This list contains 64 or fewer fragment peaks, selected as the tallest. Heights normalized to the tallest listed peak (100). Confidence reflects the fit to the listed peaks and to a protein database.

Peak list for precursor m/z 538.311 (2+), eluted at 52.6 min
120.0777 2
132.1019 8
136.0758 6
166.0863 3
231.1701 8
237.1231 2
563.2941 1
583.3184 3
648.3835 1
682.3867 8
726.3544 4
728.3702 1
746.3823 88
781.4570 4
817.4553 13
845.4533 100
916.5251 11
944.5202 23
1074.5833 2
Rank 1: YPRTLDVVL, probability 0.90
Modifications: none; Calculated mass: 1074.6073 Da; Intensity explained: 94%; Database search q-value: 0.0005; Protein match: HEAT repeat-containing protein 1 (HEATR1, Q9H583); Location: 436-444; Taxon: Homo sapiens
Interpreted peaks:
* 132.1019 = y1
* 136.0758 = imm Y
* 231.1701 = y2
* 583.3184 = int PRTLD
* 682.3867 = int PRTLDV
* 728.3702 = b6-H2O
* 746.3823 = b6
* 817.4553 = a7
* 845.4533 = b7
* 916.5251 = a8
* 944.5202 = b8

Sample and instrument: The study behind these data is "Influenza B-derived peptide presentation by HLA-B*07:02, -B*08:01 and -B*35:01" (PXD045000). Source species: Homo sapiens. Recorded for this sample: strain: C1R.B*07:02; material: B-lymphoblastoid cells; genotype: transfected with HLA-B*07:02; treatment: uninfected; extract: HLA class I peptides immunopurified with W6/32 antibody; fraction: pool 5. Data were acquired on peptides that had not been treated with a protease. The measurements were made on Q Exactive.